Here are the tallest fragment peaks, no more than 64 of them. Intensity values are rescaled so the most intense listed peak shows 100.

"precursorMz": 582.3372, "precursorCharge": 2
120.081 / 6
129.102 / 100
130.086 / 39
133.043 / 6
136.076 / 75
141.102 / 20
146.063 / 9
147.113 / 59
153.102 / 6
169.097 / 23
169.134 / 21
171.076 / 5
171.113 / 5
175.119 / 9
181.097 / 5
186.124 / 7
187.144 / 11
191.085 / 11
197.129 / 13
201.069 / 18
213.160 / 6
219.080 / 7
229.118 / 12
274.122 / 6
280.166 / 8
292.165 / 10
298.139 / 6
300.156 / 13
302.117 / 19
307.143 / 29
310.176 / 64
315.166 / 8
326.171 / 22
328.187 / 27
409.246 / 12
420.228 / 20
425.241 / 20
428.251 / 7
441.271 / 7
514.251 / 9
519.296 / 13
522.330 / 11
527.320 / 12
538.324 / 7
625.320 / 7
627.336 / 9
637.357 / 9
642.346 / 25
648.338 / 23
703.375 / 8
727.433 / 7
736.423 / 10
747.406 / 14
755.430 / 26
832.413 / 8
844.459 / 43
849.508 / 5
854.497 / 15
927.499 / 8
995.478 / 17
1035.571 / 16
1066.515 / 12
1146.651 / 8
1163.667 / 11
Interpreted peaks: {"y1-H2O": 129.102, "y1-NH3": 130.086, "imm Y": 136.076, "y1": 147.113, "b2-NH3": 169.097, "b2": 186.124, "internal-LV": 213.160, "internal-DL": 229.118, "y2-H2O": 292.165, "b3-NH3": 298.139, "internal-GEL": 300.156, "y2": 310.176, "b3": 315.166, "internal-LVD": 328.187, "y3": 409.246, "b4": 428.251, "internal-LVDL": 441.271, "y4": 522.330, "b5": 527.320, "b6-NH3": 625.320, "y5": 637.357, "b6": 642.346, "a7": 727.433, "y6": 736.423, "b7": 755.430, "y7": 849.508, "b8": 854.497, "y9": 1035.571, "p": 1163.667}
Suggested sequence: KGELVDLVYK
Estimated confidence: secure
PTMs: none
Chemical formula: C54H90N12O16
Precursor mass error: +0.1 ppm
Intensity explained: 58%
Bond coverage: 9 of 9
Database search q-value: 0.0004
Neutral mass: 1162.660 Da

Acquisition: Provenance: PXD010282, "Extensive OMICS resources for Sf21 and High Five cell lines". Species listed for the study: Spodoptera frugiperda and Trichoplusia ni. Proteolysis: trypsin. Note that fragments of known charge are reported as if singly charged.